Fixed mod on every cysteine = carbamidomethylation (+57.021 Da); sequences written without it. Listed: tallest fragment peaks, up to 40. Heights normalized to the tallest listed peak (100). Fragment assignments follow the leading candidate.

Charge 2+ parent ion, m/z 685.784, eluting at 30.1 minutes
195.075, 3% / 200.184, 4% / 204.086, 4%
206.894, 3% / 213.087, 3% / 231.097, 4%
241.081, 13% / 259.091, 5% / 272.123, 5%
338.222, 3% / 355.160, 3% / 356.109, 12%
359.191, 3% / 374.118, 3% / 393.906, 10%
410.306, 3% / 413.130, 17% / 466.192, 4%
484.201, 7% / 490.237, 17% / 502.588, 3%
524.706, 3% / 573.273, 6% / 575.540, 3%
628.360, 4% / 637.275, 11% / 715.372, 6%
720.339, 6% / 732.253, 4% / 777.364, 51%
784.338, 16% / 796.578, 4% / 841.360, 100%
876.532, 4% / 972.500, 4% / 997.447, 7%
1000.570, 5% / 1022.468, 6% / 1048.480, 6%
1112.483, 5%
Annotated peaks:
490.24 y5
637.28 y6 +M[Oxidation]
784.34 y7 +F
841.36 y8 +G
997.45 y10 +GV
1112.48 y11 +D
259.09 b2 +EE
374.12 b3 +D
573.27 y6-CH4SO
720.34 y7-CH4SO
777.36 y8-CH4SO
1048.48 y11-CH4SO
241.08 b2-H2O
356.11 b3-H2O
413.13 b4-H2O
231.10 a2
272.12 int(DGV)
Putative peptide: EEDGVGFM[Oxidation]GGSNR
Confidence: 99%
Explained intensity: 75%
Bond coverage: 6 of 12
Residues the ladder does not order: G4-V5, G9-R13

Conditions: The sample was prepared from Schistosoma mansoni. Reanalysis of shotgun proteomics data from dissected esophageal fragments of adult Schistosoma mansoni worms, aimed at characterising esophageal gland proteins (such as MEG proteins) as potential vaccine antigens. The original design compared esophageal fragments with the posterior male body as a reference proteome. Conditions of this sample: material: esophageal fragment of adult worm; time: adult, 45 days after mouse infection. Protease: trypsin. Acquisition was done on Q Exactive HF.